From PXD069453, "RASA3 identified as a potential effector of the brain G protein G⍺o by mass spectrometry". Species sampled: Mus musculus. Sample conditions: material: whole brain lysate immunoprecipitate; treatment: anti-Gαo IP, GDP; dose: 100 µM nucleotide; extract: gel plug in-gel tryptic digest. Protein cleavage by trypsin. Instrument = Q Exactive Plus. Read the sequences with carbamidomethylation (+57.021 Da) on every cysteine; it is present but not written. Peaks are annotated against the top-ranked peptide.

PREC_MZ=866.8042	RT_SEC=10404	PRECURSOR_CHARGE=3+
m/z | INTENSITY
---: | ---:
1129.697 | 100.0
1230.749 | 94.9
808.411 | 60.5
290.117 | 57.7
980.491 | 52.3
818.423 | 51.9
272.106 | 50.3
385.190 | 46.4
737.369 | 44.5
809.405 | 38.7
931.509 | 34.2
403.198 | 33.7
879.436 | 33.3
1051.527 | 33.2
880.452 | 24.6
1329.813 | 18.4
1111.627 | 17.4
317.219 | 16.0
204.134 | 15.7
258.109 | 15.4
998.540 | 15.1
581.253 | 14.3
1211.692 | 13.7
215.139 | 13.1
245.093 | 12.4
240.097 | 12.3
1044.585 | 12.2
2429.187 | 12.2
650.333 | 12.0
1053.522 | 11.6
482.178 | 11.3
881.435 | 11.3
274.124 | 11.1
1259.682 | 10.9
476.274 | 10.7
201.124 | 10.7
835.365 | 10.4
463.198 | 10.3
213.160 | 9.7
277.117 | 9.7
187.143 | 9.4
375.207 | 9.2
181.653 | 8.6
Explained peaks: 204.134: y2, 317.219: y3, 818.423: y8, 931.509: y9, 1044.585: y10, 1259.682: y13, 980.491: y19++, 998.540: b9, 1111.627: b10
Shortlist:
1. LPLTTLAQCLVEGSAILGDDTLLGK, probability 90%
Error: -3.0 ppm | Explained intensity: 20% | Bonds covered: 9 of 24 | From protein: Rho GTPase-activating protein 44 (Arhgap44, Q5SSM3) | Residues: 69-93 | Observed mass: 2597.391 Da | Residues whose order the peaks leave open: L1-L6, A7-C9, V11-E12, G13-A15, G18-L22, G24-K25